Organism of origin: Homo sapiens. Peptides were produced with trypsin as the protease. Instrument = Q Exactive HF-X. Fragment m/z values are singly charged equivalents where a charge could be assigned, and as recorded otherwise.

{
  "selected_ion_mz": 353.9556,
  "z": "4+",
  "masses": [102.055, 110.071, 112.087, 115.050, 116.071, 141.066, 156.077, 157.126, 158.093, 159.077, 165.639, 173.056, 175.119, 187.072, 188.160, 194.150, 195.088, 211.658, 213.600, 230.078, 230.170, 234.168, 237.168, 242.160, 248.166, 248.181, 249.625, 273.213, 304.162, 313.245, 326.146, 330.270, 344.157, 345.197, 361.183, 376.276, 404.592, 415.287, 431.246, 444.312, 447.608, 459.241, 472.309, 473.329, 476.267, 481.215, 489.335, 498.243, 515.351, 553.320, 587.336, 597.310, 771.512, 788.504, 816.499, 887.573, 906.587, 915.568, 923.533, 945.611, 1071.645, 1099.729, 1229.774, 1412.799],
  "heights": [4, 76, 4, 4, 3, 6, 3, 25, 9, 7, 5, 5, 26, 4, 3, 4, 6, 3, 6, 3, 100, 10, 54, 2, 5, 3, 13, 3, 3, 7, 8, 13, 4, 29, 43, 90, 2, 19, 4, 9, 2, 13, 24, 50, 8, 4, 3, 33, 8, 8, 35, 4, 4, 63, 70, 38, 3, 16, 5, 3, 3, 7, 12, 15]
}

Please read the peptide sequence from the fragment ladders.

The precursor m/z of 353.9556 at charge 4+ translates to a neutral mass of 1411.793 Da.

y ladder, starting at 19.018 for water plus a proton, read from the C-terminus:
y1 175.119: +156.101 = R
y2 304.162: +129.043 = E
y3 361.183: +57.021 = G
y4 498.243: +137.060 = H
y5 597.310: +99.067 = V
Last y -> MH+ (whole peptide): 815.49 = an unresolved gap

Here is the b series, read from the N-terminus and starting from a proton (1.007):
b1 345.197: +344.190 = D with the terminal +229.16
b2 459.241: +114.044 = N
b3 816.499: +357.258 = K(+229.16)
b4 915.568: +99.069 = V

The sequence assigned to this spectrum is [TMT6plex]-DNK[TMT6plex]VHGER, and its computed mass is 1411.794 Da.

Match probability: 99%
Marked peaks: 175.119 is y1, 304.162 is y2, 361.183 is y3, 498.243 is y4, 249.625 is y4^2+, 597.310 is y5, 345.197 is b1, 459.241 is b2, 816.499 is b3, 915.568 is b4, 158.093 is y1-NH3, 344.157 is y3-NH3, 481.215 is y4-NH3, 431.246 is a2, 788.504 is a3, 887.573 is a4, 1412.799 is p, 102.055 is immonium E, 110.071 is immonium H, 112.087 is immonium R-NH3, 230.170 is intact tag